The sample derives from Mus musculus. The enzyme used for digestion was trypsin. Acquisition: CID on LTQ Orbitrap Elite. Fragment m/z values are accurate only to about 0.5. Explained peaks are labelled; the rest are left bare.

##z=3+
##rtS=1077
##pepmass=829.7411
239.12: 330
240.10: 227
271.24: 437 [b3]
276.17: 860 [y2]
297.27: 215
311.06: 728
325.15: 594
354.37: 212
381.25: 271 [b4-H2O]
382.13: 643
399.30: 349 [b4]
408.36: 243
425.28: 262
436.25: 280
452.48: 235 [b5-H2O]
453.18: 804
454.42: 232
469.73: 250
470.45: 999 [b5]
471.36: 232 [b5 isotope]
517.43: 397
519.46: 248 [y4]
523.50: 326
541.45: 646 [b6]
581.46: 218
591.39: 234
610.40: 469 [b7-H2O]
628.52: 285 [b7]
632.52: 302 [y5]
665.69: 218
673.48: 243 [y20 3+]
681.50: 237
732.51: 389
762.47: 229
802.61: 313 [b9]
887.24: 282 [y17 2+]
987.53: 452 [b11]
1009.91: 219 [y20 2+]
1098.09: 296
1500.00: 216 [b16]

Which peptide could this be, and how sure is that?
AAQQAASSSGQGQQAQTPTGIKDEK (confident)

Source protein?
Casein kinase I isoform alpha (Csnk1a1, H7BXB1), residues 305 to 329.